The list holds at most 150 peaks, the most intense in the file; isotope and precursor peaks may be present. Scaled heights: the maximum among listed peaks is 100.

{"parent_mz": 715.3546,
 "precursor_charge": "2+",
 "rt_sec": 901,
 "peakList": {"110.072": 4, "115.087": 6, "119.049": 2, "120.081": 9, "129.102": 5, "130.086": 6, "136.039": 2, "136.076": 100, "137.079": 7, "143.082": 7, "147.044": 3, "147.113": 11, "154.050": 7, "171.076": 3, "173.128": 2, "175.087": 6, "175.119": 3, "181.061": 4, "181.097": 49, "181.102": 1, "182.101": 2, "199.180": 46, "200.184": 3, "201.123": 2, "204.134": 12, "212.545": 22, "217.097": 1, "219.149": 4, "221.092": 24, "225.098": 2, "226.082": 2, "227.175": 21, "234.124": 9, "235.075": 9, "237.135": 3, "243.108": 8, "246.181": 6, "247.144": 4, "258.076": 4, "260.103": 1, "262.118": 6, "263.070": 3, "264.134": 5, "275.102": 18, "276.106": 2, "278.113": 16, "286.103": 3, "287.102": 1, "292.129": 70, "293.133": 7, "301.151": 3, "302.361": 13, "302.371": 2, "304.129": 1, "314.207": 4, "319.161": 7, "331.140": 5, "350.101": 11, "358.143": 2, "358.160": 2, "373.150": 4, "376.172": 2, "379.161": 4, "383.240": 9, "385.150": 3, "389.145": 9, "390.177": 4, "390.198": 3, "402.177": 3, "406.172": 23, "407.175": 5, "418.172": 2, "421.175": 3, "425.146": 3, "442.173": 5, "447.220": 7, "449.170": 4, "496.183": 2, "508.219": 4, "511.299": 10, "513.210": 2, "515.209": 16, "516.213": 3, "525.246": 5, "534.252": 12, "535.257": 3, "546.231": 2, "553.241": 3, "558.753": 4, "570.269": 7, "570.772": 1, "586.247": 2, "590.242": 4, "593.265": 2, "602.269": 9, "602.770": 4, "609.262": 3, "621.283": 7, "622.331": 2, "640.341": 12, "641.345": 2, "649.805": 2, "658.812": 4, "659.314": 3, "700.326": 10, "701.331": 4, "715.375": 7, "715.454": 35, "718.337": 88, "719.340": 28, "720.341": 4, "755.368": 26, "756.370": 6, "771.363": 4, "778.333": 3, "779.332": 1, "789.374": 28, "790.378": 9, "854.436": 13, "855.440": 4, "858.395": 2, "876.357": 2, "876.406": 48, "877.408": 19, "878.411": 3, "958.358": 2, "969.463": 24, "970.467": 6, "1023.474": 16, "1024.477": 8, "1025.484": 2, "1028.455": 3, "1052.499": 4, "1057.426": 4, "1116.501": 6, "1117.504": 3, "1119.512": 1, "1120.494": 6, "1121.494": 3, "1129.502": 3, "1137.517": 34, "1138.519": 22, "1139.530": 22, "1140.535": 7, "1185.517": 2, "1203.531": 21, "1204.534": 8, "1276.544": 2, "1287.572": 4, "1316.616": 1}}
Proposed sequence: ILSM(ox)DVDEGAHVK (confidence 0.99)
Chemical formula: C60H100N16O22S
Intensity explained: 25%
Backbone bonds with an ion: 11 of 12
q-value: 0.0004
Order not shown by the fragments: G9-A10
Matched peaks: imm(H) = 110.072, y1-H2O = 129.102, y1-NH3 = 130.086, y1 = 147.113, a2 = 199.180, a2 13C = 200.184, b2 = 227.175, y2 = 246.181, b3 = 314.207, SM(ox)D internal = 350.101, y3 = 383.240, SM(ox)DV internal = 449.170, y5 = 511.299, y10^2+ = 558.753, y11-CH4SO^2+ = 570.269, y11-CH4SO^2+ 13C = 570.772, y11-H2O^2+ = 593.265, y11^2+ = 602.269, y11^2+ 13C = 602.770, y6-H2O = 622.331, y6 = 640.341, y6 13C = 641.345, y12-H2O^2+ = 649.805, y12^2+ = 658.812, y12^2+ 13C = 659.314, y7 = 755.368, y7 13C = 756.370, y8 = 854.436, y8 13C = 855.440, y9 = 969.463, y9 13C = 970.467, y10-CH4SO = 1052.499, y10 = 1116.501, y10 13C = 1117.504, y11-CH4SO = 1139.530, y11-CH4SO 13C = 1140.535, y11-H2O = 1185.517, y11 = 1203.531, y11 13C = 1204.534, y12 = 1316.616
Another precursor seems to contribute: YQNFSAPSSGADGK (2+), giving y2 = 204.134, b2 = 292.129, y3 = 319.161, y4 = 390.198, b3 = 406.172, y5 = 447.220, y6 = 534.252, b4 = 553.241, y7 = 621.283, y8 = 718.337, y9 = 789.374, y10 = 876.406, y11 = 1023.474, y12 = 1137.517

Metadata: The analysed material came from Legionella pneumophila. Digestion: trypsin. Instrument = Q Exactive; fragmentation = HCD.